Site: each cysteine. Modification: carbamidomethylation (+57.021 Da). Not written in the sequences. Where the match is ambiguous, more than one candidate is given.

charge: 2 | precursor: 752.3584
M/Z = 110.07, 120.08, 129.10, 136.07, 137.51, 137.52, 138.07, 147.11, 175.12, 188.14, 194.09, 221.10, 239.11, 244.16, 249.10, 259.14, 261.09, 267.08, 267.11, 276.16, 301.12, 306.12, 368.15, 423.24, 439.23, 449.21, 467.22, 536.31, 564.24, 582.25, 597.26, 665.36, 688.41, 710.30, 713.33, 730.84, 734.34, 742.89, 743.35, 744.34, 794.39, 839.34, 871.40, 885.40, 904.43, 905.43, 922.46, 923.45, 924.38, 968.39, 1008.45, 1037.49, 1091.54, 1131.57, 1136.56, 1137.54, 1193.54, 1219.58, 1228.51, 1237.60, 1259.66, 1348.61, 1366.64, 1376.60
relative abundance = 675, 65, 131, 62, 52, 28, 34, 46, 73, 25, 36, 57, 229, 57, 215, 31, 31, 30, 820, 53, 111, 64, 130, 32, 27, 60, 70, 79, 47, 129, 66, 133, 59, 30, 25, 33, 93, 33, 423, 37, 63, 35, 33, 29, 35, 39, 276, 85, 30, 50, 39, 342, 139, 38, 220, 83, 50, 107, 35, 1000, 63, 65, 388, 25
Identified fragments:
H immonium 110.07
F immonium 120.08
y1 175.12
a2 239.11
b2-H2O 249.10
y2-NH3 259.14
b2 267.11
y2 276.16
b3 368.15
y3 423.24
a4 439.23
b4-H2O 449.21
b4 467.22
y4 536.31
b5-H2O 564.24
b5 582.25
y5 665.36
b6 710.30
prec-H2O++ 743.35
y6 794.39
b7 839.34
y7-NH3 905.43
y7 922.46
b8 968.39
y8 1037.49
y9 1136.56
y10-H2O 1219.58
y10 1237.60
y11 1366.64
Possible identities:
#1 HETVDQEELFTR [secure, 99%]
Theoretical neutral mass: 1502.7001 Da
Error: +1.4 ppm
Bond coverage: 11 of 11
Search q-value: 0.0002

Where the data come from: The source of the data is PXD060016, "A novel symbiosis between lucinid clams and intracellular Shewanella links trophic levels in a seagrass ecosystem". The sample: organism: Loripes orbiculatus with symbionts (Candidatus Thiodiazotropha taylori, Shewanella sp.); material: gill tissue; setting: intertidal seagrass sediment. Proteins were proteolysed with trypsin. Mass spectrometer Q Exactive HF, fragmentation HCD.